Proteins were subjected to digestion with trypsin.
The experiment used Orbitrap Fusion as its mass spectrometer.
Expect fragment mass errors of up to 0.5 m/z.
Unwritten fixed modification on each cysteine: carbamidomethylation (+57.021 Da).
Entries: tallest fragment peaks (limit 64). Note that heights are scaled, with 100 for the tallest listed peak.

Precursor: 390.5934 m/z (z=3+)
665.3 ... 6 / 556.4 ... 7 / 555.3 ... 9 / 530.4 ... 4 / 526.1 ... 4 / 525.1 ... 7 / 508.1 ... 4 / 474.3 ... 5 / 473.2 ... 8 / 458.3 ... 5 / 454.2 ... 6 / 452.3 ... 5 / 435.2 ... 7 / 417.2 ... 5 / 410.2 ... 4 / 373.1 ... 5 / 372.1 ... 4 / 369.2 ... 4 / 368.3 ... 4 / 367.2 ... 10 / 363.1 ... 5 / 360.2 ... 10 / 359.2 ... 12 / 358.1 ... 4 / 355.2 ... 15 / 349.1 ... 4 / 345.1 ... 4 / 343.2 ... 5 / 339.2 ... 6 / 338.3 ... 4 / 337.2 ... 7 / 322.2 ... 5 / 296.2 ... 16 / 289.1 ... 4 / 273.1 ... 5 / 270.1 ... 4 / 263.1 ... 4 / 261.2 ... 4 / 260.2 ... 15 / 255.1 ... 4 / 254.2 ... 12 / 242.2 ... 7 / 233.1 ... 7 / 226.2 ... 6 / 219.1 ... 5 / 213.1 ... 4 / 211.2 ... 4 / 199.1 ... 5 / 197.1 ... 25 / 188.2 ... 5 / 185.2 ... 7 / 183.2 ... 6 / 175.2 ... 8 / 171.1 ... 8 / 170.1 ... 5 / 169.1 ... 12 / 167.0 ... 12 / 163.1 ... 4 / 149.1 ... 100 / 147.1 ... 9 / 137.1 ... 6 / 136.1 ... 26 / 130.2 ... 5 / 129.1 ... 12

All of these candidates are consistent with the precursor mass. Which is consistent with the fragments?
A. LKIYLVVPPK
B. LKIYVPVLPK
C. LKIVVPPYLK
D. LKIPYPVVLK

It's D: LKIPYPVVLK. Number of matched b and y ions: 6 for A, 5 for B, 7 for C and 11 for D.

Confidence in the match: 0.99
Peaks accounted for: y1 (147.1) | y2 (260.2) | y3 (359.2) | y4 (458.3) | y5 (555.3) | b3 (355.2) | b4 (452.3) | y1-H2O (129.1) | b4-NH3 (435.2) | imm Y (136.1)